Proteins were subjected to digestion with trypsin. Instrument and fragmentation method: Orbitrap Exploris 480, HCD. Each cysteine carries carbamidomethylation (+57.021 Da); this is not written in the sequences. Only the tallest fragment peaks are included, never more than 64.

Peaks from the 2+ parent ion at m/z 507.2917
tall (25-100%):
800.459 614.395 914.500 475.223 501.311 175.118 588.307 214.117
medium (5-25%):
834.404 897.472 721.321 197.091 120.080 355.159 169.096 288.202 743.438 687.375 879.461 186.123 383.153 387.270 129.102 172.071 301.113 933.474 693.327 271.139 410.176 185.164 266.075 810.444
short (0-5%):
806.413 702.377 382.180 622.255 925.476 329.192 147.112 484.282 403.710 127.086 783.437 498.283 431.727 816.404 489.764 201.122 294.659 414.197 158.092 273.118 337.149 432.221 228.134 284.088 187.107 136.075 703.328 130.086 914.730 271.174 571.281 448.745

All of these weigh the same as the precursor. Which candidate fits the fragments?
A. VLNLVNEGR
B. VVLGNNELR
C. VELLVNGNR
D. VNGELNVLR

Best fit: D
b and y ions matched: 4 for A, 3 for B, 2 for C and 10 for D.

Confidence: very strong
Annotation: 175.118 y1 +R | 288.202 y2 +L | 387.270 y3 +V | 501.311 y4 +N | 614.395 y5 +L | 743.438 y6 +E | 800.459 y7 +G | 914.500 y8 +N | 214.117 b2 +VN | 271.139 b3 +G | 158.092 y1-17 | 271.174 y2-17 | 484.282 y4-17 | 783.437 y7-17 | 897.472 y8-17 | 448.745 y8-18^2 | 197.091 b2-17 | 383.153 b4-17 | 186.123 a2 | 498.283 precursor-18^2 | 172.071 int. NG | 228.134 int. LN | 301.113 int. NGE | 414.197 int. NGEL